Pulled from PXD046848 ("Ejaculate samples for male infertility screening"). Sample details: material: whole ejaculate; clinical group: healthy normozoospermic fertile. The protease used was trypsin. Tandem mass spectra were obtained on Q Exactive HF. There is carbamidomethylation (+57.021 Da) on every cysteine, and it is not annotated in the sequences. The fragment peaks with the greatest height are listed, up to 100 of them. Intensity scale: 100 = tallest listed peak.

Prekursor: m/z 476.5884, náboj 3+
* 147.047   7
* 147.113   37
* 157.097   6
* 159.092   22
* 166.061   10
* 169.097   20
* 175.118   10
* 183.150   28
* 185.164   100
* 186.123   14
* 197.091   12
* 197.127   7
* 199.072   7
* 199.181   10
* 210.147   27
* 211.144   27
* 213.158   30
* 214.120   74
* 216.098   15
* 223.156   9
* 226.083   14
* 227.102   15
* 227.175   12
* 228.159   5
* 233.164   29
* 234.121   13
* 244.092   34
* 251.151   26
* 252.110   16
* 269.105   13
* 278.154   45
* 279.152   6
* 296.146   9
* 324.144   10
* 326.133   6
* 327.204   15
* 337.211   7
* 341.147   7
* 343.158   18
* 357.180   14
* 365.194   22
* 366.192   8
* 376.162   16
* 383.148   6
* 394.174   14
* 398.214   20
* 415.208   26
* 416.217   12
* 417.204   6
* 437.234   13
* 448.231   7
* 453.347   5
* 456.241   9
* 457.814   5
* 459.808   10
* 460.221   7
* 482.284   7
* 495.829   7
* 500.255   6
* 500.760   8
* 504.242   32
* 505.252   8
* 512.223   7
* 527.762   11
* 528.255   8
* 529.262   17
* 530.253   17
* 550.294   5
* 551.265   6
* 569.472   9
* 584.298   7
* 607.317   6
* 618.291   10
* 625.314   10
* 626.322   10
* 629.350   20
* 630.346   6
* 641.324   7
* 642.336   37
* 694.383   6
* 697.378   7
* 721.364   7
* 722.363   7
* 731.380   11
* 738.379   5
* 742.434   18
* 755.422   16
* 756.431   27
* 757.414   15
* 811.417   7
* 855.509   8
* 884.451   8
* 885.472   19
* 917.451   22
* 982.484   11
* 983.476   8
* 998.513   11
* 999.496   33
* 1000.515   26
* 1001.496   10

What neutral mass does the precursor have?
By the relation M = (m/z − 1.00728) × 3, M is 1426.743 Da.

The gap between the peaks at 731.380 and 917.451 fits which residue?
Subtraction gives 186.071, which matches the residue mass of tryptophan (W) (186.079).

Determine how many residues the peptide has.
It has 11 residues.

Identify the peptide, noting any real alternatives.
LFLHWINPEMK 0.99

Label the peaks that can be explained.
278.154  y2
147.113  y1
504.242  y4
233.164  a2
917.451  y7
159.092  immonium W
357.180  y6-H2O²⁺
527.762  y8²⁺
731.380  y6
618.291  y5
366.192  y6²⁺
584.298  y9²⁺
697.378  b5
641.324  b10²⁺

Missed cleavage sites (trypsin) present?
Missed sites: 0.

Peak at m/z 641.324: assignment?
For m/z 641.324, the assignment is b10²⁺: the first 10 residues (LFLHWINPEM), charge 2+.

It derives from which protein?
Protein SPATA31F3 (SPATA31F3, A6NFA0), residues 261 to 271.

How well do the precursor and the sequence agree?
Calculated m/z: 476.5883; error: +0.2 ppm.